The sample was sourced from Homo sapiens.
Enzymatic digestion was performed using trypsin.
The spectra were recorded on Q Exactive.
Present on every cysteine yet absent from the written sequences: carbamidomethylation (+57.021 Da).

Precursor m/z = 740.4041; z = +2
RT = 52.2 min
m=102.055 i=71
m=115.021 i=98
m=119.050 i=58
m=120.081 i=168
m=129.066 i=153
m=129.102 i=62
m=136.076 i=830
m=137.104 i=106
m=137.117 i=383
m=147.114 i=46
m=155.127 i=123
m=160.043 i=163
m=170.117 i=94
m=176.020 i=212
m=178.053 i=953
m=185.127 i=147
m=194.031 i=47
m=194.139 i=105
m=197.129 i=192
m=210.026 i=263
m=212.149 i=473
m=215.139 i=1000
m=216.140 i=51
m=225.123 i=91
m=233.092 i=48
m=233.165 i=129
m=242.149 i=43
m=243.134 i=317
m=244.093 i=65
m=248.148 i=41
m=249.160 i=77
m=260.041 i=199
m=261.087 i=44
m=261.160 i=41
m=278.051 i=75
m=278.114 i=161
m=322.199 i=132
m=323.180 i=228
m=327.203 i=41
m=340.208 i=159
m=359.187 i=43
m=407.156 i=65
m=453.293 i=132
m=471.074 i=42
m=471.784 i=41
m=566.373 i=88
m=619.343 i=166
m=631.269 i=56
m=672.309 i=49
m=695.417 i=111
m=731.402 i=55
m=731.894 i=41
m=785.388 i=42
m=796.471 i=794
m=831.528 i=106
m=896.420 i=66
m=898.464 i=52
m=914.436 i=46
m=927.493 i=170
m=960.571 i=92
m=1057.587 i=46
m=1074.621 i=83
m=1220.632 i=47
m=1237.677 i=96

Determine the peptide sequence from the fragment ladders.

Converting the precursor at m/z 740.4041 (2+) to neutral mass gives 1478.794 Da.

Starting from water plus a proton (19.018), the y series reads from the C-terminus:
y1 155.127: +136.109 = K(+8.01)
y2 212.149: +57.022 = G
y3 340.208: +128.059 = Q
y4 453.293: +113.085 = L/I
y5 566.373: +113.080 = L/I
y6 695.417: +129.044 = E
y7 831.528: +136.111 = K(+8.01)
y8 960.571: +129.043 = E
y9 1074.621: +114.050 = N
y10 1237.677: +163.056 = Y
Remainder from the last y ion to MH+: 242.12 = a gap that fits E + L/I, or K + N (order open)

b series, read from the N-terminus, beginning at a proton (1.007):
b2 243.134: +242.127 = a gap that fits E + L/I, or K + N (order open)
b? 785.388: +542.254 = unidentified residues
b? 914.436: +129.048 = E

These steps get as far as (242.127 Da)YNEK(+8)ELLQGK(+8), leaving the gaps open. Read L as L or I.

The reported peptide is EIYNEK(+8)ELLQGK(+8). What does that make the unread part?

- EI: calculated 242.127, observed 242.127
Its calculated mass is 1478.795 Da, and the precursor gives 1478.794.

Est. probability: 99%
Annotated peaks: 102.06 (a1), 136.08 (imm. Y), 137.12 (y1-H2O), 155.13 (y1), 194.14 (y2-H2O), 212.15 (y2), 215.14 (a2), 225.12 (b2-H2O), 242.15 (int LQ), 243.13 (b2), 244.09 (int NE), 278.11 (int YN), 322.20 (y3-H2O), 323.18 (y3-NH3), 340.21 (y3), 407.16 (int YNE), 453.29 (y4), 471.78 (y8-H2O^2), 566.37 (y5), 619.34 (y10^2), 631.27 (b5-H2O), 695.42 (y6), 731.40 (precursor-H2O^2), 731.89 (precursor-NH3^2), 785.39 (b6), 831.53 (y7), 896.42 (b7-H2O), 914.44 (b7), 960.57 (y8), 1057.59 (y9-NH3), 1074.62 (y9), 1237.68 (y10)